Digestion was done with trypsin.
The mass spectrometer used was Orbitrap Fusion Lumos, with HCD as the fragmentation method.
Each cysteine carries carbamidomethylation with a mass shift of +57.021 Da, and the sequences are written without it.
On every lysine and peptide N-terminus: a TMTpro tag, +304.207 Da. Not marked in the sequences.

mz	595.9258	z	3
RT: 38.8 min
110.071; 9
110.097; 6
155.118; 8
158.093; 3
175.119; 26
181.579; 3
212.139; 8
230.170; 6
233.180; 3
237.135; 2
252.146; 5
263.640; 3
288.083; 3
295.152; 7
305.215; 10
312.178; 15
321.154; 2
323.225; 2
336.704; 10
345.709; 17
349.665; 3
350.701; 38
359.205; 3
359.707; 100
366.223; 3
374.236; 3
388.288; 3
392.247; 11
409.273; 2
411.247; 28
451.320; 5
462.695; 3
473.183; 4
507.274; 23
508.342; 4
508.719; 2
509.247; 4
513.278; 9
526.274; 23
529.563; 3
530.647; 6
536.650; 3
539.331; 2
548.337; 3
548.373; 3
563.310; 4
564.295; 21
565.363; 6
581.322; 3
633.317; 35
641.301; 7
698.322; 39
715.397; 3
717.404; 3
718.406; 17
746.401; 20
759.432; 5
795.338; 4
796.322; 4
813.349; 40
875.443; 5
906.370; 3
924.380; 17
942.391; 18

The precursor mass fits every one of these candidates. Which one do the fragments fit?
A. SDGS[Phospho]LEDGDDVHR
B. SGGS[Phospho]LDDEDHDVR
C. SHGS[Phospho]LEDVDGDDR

Best fit: A
The counts of b and y ions that match are 14 for A, 6 for B and 2 for C.

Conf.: 0.99
Annotated peaks:
110.071  H immonium
158.093  y1-NH3
175.119  y1
237.135  int VH
263.640  y4++
288.083  int DGD
295.152  y2-NH3
305.215  whole tag
312.178  y2
321.154  y5++
349.665  y6++
392.247  b1
411.247  y3
462.695  y8-H2O++
507.274  b2
509.247  y4-NH3
526.274  y4
564.295  b3
633.317  b4-H3PO4
641.301  y5
698.322  y6
746.401  b5-H3PO4
795.338  y7-H2O
796.322  y7-NH3
813.349  y7
875.443  b6-H3PO4
924.380  y8-H2O
942.391  y8